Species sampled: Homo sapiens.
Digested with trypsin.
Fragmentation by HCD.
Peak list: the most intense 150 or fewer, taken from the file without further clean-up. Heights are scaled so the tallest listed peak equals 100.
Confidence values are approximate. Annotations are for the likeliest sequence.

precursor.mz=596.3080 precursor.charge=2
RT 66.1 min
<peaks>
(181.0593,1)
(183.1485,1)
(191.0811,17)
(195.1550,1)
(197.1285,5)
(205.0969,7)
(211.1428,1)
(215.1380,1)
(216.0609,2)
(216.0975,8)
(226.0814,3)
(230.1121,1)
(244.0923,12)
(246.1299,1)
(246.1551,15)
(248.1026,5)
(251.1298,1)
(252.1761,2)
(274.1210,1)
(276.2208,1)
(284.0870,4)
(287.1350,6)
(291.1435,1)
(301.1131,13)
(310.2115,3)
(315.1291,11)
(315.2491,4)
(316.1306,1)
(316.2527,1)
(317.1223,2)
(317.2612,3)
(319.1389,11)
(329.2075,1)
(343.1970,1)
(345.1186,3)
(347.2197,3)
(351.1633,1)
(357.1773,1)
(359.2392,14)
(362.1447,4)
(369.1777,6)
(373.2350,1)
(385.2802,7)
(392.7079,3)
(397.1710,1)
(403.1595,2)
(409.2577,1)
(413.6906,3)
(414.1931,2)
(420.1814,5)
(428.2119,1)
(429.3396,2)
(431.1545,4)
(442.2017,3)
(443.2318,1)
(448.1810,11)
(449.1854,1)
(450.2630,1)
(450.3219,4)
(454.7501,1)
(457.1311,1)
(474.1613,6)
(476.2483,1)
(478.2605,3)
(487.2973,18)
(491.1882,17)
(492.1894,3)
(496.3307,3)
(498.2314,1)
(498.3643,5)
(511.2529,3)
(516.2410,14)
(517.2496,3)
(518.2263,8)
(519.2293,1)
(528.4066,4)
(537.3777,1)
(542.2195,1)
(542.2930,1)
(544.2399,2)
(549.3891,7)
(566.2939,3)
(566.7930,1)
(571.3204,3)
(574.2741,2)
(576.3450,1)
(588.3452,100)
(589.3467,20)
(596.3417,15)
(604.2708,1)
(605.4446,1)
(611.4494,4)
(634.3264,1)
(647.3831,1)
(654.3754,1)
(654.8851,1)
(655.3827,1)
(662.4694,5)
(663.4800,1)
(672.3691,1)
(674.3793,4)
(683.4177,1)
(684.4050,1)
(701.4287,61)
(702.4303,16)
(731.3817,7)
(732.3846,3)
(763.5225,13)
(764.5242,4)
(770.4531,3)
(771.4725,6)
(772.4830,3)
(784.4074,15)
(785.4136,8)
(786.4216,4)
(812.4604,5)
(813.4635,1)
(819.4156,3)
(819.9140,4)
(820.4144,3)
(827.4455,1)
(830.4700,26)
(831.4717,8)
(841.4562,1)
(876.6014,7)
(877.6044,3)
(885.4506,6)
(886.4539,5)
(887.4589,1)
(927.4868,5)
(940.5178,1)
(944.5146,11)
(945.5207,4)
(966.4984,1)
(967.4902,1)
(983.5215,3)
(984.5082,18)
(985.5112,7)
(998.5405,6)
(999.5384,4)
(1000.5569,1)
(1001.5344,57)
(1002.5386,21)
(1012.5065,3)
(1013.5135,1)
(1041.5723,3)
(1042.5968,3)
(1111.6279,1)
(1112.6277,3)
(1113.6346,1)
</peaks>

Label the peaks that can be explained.
y2 +AR 246.1551 | y3 +L 359.2392 | y4 +Q 487.2973 | y5 +T 588.3452 | y6 +I 701.4287 | y7 +E 830.4700 | y8 +N 944.5146 | y9 +G 1001.5344 | b1 +[+43.0058]-F 191.0811 | b2 +G 248.1026 | b3 +N 362.1447 | b4 +E 491.1882 | b5 +I 604.2708 | y5-NH3 571.3204 | y6-H2O 683.4177 | y6-NH3 684.4050 | y7-H2O 812.4604 | y8-NH3 927.4868 | y9-H2O 983.5215 | y9-NH3 984.5082 | b3-NH3 345.1186 | b4-NH3 474.1613 | internal IT-H2O 197.1285 | internal IT 215.1380 | internal NE-CO 216.0975 | internal NE-H2O 226.0814 | internal TQ 230.1121 | internal NE 244.0923 | internal GNE 301.1131 | internal ITQ 343.1970 | internal NEI 357.1773 | b4 isotope 492.1894 | y5 isotope 589.3467 | y6 isotope 702.4303 | y7-H2O isotope 813.4635 | y7 isotope 831.4717 | y8 isotope 945.5207 | y9-NH3 isotope 985.5112 | y9 isotope 1002.5386

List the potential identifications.
[+43.0058]-FGNEITQLAR (99%)